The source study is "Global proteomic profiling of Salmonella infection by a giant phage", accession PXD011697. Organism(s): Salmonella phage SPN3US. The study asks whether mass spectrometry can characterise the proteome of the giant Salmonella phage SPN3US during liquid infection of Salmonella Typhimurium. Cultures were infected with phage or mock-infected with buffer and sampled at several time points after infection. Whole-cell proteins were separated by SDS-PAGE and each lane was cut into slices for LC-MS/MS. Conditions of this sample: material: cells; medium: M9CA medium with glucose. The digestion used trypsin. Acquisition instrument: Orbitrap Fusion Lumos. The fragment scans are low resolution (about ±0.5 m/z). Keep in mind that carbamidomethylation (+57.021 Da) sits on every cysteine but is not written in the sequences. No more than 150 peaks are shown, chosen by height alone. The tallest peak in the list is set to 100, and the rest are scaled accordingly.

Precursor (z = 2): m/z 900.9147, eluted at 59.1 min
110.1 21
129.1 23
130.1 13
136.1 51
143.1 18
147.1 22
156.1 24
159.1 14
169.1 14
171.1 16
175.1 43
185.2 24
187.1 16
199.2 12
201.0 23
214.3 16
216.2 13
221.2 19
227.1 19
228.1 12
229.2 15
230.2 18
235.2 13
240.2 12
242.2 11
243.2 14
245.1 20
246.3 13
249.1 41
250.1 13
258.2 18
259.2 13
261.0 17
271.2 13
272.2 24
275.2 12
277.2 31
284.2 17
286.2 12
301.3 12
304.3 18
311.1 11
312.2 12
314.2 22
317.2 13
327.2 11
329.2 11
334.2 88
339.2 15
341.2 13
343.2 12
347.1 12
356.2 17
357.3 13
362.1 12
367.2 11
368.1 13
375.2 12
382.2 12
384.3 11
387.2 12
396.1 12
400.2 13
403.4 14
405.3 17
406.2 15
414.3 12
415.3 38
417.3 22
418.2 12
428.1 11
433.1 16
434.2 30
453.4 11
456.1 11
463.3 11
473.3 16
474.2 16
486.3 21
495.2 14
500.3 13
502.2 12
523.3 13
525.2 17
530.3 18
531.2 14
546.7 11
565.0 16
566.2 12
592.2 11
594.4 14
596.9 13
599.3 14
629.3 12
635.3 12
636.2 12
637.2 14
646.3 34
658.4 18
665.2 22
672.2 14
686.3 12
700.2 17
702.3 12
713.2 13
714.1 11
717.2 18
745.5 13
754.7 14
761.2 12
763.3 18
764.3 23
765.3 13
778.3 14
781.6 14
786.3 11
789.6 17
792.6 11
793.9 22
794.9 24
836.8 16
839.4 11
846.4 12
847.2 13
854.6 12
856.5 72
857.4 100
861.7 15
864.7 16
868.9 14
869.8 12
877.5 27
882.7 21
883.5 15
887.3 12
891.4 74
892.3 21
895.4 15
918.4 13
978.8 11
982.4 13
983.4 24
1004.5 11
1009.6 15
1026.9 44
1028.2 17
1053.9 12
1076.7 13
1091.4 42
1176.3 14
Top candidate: IYGVNYSISSACATSAH - almost certain, 99%
PTMs: only the fixed ones; Elemental formula: C77H117N21O27S; Calculated monoisotopic mass: 1799.8148 Da; Precursor mass error: -0.0 ppm; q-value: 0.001; Precursor neutral mass: 1799.815 Da; Termini: one end was not made by the enzyme; Order not shown by the fragments: I1-Y2, V4-Y6, S9-A11
Peak identities:
y1 156.1
y2 227.1
y3 314.2
y4 415.3
y5 486.3
y6 646.3
y9 891.4
y10 1004.5
y11 1091.4
b2 277.2
b3 334.2
b5-NH3 530.3
a2 249.1
immonium H 110.1
immonium Y 136.1
y9 13C 892.3